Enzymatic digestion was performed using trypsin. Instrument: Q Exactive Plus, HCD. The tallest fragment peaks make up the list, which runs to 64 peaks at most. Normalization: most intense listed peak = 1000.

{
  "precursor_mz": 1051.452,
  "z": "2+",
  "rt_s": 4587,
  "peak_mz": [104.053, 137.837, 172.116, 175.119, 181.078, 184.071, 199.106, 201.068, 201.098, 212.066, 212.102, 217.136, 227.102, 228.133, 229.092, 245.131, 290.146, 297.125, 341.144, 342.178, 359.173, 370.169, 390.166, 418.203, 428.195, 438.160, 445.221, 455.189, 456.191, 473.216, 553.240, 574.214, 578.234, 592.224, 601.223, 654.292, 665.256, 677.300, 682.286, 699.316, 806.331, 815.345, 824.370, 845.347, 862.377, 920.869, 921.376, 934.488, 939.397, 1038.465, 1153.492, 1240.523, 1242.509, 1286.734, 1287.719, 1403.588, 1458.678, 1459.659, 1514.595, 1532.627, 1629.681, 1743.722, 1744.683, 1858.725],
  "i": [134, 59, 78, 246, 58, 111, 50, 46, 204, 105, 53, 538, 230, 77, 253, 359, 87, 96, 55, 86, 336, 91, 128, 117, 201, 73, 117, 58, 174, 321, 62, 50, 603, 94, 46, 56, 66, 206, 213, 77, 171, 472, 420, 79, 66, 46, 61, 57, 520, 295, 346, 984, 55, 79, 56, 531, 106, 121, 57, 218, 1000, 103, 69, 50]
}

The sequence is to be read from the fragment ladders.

The precursor is at m/z 1051.452, its charge is 2+, and its neutral mass is 2100.889 Da.

y ions read from the C-terminal end; the starting point is water plus a proton (19.018):
y1 175.119: +156.101 = R
y2 290.146: +115.027 = D
y3 418.203: +128.057 = Q
y4 578.234: +160.031 = C(+57.02)
y5 677.300: +99.066 = V
y6 824.370: +147.070 = F
y7 939.397: +115.027 = D
y8 1038.465: +99.068 = V
y9 1153.492: +115.027 = D
y10 1240.523: +87.031 = S
y11 1403.588: +163.065 = Y
y12 1532.627: +129.039 = E
y13 1629.681: +97.054 = P
y14 1743.722: +114.041 = N
What remains between the final y ion and the whole peptide (MH+)? 358.17 = an unresolved gap

Stepping through the b ions from the N-terminus, beginning from a proton (1.007):
b2 245.131: +244.124 = a mass that would fit F + P, or L/I + M
b3 359.173: +114.042 = N
b4 473.216: +114.043 = N
b6 699.316: +226.100 = a mass that would fit E + P
b7 862.377: +163.061 = Y

Result: {244.124}NNPEYSDVDFVC[Carbamidomethyl]QDR, incomplete where a mass is shown.

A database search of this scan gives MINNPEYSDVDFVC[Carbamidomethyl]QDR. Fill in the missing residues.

MI weighs 244.125, for the gap of 244.124.
Whole peptide: calculated 2100.888 Da, measured 2100.889.

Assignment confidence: near certain, 99%
What each peak is: imm. M at 104.053; y1 at 175.119; internal PE-CO at 199.106; internal NN-CO at 201.098; internal NP at 212.102; a2 at 217.136; internal PE at 227.102; internal IN at 228.133; internal NN at 229.092; b2 at 245.131; y2 at 290.146; internal NPE at 341.144; internal INN at 342.178; b3 at 359.173; internal PEY at 390.166; y3 at 418.203; a4 at 445.221; internal NNPE at 455.189; b4-NH3 at 456.191; b4 at 473.216; b5-NH3 at 553.240; y4 at 578.234; internal PEYSD at 592.224; y5 at 677.300; b6-NH3 at 682.286; b6 at 699.316; y13-H2O^2 at 806.331; y13^2 at 815.345; y6 at 824.370; b7-NH3 at 845.347; b7 at 862.377; y15-NH3^2 at 920.869; y15-NH3^2+i at 921.376; y7 at 939.397; y8 at 1038.465; y9 at 1153.492; y10 at 1240.523; y11 at 1403.588; y12 at 1532.627; y13 at 1629.681; y14 at 1743.722